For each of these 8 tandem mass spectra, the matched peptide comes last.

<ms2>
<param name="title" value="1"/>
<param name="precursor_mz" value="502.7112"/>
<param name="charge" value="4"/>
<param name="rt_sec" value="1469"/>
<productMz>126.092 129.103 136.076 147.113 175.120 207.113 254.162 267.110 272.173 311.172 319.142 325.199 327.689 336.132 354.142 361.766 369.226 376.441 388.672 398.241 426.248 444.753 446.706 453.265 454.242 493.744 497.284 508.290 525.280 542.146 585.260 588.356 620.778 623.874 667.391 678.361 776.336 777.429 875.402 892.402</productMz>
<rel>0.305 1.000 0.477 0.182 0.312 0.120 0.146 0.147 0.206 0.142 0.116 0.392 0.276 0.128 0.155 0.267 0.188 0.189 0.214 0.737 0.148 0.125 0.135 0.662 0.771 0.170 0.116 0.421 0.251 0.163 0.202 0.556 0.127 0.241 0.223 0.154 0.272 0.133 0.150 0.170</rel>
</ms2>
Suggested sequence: EHSPDSDAYNSGDDKNEK (prob. 0.90)
Intensity explained: 25% | Protein match: Zinc finger CCCH domain-containing protein 13 (ZC3H13, Q5T200)
Peak assignments: {"y1-H2O": 129.103, "Imm-Y": 136.076, "y1": 147.113, "b2": 267.110, "b3-H2O": 336.132, "b3": 354.142, "y8^2": 446.706, "y10^2": 585.260, "y11^2": 620.778, "y8": 892.402}

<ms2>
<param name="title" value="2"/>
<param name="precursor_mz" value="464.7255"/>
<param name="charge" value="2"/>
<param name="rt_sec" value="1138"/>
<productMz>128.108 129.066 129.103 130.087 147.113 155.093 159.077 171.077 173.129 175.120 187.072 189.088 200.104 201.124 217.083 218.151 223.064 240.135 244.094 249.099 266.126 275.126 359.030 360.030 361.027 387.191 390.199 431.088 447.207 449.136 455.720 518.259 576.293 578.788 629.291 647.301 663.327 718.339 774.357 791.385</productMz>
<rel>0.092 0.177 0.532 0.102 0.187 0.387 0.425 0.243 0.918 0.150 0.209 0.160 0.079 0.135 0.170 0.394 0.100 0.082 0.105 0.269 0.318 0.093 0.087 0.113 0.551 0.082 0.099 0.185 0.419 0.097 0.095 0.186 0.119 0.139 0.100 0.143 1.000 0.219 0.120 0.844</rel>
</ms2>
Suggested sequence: HQSLQC[Carbamidomethyl]R (prob. 0.99)
Intensity explained: 30% | Protein match: Urokinase plasminogen activator surface receptor (PLAUR, Q03405)
Peak assignments: {"y1": 175.120, "b2-NH3": 249.099, "b2": 266.126, "y6-H2O^2": 387.191, "prec-H2O^2": 455.720, "y4": 576.293, "y5": 663.327, "y6-NH3": 774.357, "y6": 791.385}

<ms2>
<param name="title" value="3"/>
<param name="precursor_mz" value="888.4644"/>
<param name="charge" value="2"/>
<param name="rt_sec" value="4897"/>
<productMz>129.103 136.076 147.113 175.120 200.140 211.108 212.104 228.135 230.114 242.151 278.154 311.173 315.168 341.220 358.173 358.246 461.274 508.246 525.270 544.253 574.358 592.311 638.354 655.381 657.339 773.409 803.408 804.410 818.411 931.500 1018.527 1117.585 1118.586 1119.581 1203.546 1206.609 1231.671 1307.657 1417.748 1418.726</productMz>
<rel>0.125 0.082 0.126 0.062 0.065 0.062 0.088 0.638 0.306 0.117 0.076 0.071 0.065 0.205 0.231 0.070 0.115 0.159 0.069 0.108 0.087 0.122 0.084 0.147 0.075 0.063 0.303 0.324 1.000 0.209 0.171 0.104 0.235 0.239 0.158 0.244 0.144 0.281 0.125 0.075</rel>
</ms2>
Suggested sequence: LNLQTSTSIPNVTEMK (prob. 0.99)
Intensity explained: 60% | Protein match: Integrin alpha-2 (ITGA2, P17301)
Peak assignments: {"y1-H2O": 129.103, "y1": 147.113, "a2": 200.140, "b2-NH3": 211.108, "internal PN": 212.104, "b2": 228.135, "internal QT": 230.114, "internal LQ": 242.151, "y2": 278.154, "internal PNV": 311.173, "internal NVT": 315.168, "b3": 341.220, "y4": 508.246, "y7": 818.411, "y8": 931.500, "y9": 1018.527, "y10": 1119.581, "y11": 1206.609, "y12": 1307.657}

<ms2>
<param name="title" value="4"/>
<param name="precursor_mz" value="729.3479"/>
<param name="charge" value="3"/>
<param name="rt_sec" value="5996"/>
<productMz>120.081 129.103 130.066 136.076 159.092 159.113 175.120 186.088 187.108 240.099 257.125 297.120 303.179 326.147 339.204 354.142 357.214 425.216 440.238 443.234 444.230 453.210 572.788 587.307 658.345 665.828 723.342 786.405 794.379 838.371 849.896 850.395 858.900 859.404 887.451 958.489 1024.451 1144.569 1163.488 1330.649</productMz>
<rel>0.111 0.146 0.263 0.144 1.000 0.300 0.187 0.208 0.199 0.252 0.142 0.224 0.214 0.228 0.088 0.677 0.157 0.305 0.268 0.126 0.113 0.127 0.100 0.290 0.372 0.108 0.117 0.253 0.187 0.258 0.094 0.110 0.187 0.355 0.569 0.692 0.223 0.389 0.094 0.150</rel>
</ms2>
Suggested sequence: QGAGGVEGAEWWATQAFHQR (prob. 0.99)
Intensity explained: 80% | Protein match: Chondroitin sulfate proteoglycan 4 (CSPG4, Q6UVK1)
Peak assignments: {"Imm-F": 120.081, "Imm-W": 159.092, "y1": 175.120, "b2": 186.088, "b3-NH3": 240.099, "b3": 257.125, "b4-NH3": 297.120, "y2": 303.179, "b5-NH3": 354.142, "y3": 440.238, "y7^2": 444.230, "b6-NH3": 453.210, "y9^2": 572.788, "y4": 587.307, "y5": 658.345, "y10^2": 665.828, "prec-H2O^3": 723.342, "y6": 786.405, "y13^2": 794.379, "b10-H2O": 838.371, "y14-H2O^2": 849.896, "y14-NH3^2": 850.395, "y14^2": 858.900, "y14^2+i": 859.404, "y7": 887.451, "y8": 958.489, "b11-H2O": 1024.451, "y9": 1144.569, "y10": 1330.649}

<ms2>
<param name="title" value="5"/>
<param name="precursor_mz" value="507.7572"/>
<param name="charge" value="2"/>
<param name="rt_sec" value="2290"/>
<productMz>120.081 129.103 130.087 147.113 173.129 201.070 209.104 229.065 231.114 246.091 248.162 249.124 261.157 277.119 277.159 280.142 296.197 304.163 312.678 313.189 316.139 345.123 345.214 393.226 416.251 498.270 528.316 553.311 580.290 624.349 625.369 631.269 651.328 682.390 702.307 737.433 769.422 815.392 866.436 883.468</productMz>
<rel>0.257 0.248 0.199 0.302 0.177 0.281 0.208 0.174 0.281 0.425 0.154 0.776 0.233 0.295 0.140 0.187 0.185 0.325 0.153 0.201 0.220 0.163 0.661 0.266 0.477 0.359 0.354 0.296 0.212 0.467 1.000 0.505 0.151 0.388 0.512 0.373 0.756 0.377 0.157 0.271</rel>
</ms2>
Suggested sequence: MNSGPPGLGGK (prob. 0.99)
Intensity explained: 36% | Protein match: Ribosome biogenesis regulatory protein homolog (RRS1, Q15050)
Peak assignments: {"y1-H2O": 129.103, "y1-NH3": 130.087, "y1": 147.113, "b2-NH3": 229.065, "b2": 246.091, "y3": 261.157, "y7^2": 313.189, "y6": 528.316, "y7": 625.369, "y8": 682.390, "y9": 769.422, "y10-NH3": 866.436, "y10": 883.468}

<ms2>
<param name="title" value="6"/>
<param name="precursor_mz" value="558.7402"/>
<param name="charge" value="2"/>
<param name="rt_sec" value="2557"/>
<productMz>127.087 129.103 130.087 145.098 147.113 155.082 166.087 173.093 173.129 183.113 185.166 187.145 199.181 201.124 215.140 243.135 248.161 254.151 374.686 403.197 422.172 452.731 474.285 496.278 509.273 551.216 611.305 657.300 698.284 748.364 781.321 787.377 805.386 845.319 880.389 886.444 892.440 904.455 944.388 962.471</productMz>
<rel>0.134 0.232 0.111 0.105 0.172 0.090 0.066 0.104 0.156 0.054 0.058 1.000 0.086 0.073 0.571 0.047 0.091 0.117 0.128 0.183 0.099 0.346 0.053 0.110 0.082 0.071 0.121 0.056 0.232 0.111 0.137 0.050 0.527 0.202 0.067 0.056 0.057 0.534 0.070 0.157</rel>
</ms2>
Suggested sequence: ATVM[Oxidation]FEC[Carbamidomethyl]DK (prob. 0.99)
Intensity explained: 27% | Protein match: Membrane cofactor protein (CD46, P15529)
Peak assignments: {"y1-H2O": 129.103, "y1-NH3": 130.087, "a2": 145.098, "y1": 147.113, "b2-H2O": 155.082, "b2": 173.093, "b3-H2O": 254.151, "y3": 422.172, "y4": 551.216, "y5": 698.284, "y6-CH4SO": 781.321, "y6": 845.319, "y7-CH4SO": 880.389, "y7": 944.388}

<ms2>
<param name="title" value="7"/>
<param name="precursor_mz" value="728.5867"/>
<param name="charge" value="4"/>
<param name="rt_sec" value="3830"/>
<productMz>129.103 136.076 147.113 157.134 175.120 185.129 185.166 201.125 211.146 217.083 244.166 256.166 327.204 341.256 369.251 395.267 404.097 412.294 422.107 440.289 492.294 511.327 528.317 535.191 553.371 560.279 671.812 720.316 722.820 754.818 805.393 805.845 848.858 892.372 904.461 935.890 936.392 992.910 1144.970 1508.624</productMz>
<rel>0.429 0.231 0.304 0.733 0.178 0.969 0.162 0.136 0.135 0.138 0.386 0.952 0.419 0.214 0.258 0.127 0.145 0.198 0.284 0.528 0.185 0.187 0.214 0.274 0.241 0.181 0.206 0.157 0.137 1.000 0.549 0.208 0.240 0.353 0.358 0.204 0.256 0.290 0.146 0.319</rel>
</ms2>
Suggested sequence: LAALALASSENSSSTPEEC[Carbamidomethyl]EEM[Oxidation]SEKPK (prob. 0.90)
Intensity explained: 68% | Protein match: Nucleolar protein 56 (NOP56, O00567)
Peak assignments: {"y1-H2O": 129.103, "y1": 147.113, "a2": 157.134, "b2": 185.129, "internal SE": 217.083, "y2": 244.166, "b3": 256.166, "internal AALA": 327.204, "a4": 341.256, "b4": 369.251, "a5": 412.294, "b5": 440.289, "b6": 553.371, "y12-CH4SO^2": 722.820, "y12^2": 754.818, "y14^2": 848.858, "y15^2": 892.372, "y16^2": 935.890, "y16^2+i": 936.392, "y17^2": 992.910, "y12": 1508.624}

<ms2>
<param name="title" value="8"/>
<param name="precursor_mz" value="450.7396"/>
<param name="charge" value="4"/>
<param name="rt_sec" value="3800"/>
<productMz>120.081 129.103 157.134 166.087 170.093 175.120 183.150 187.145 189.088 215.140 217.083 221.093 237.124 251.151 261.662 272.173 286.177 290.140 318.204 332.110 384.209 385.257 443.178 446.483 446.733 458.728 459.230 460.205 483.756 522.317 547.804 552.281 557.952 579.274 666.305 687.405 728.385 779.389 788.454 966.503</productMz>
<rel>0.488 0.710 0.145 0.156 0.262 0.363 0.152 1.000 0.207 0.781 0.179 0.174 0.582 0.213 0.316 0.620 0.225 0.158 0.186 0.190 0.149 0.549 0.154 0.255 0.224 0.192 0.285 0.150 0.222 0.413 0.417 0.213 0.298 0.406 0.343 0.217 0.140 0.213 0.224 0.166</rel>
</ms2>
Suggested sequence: KSEDFVKDSELHLPR (prob. 0.99)
Intensity explained: 42% | Protein match: Ubiquitin carboxyl-terminal hydrolase 42 (USP42, Q9H9J4)
Peak assignments: {"Imm-F": 120.081, "y1": 175.120, "y4^2": 261.662, "y2": 272.173, "y5^2": 318.204, "internal SED": 332.110, "y3": 385.257, "b4-NH3": 443.178, "prec-NH3^4": 446.483, "prec-NH3^4+i": 446.733, "b4": 460.205, "y8^2": 483.756, "y4": 522.317, "y9^2": 547.804, "y14^3": 557.952, "y12^2": 728.385, "y8": 966.503}

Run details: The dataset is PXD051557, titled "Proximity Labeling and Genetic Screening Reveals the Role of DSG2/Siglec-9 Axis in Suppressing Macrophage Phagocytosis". The analysed material came from Homo sapiens. The sample: strain: A375 melanoma cell line; material: cells; extract: streptavidin enrichment of biotinylated proteins. The protease here was trypsin. The mass spectrometer used was Q Exactive, with HCD as the fragmentation method.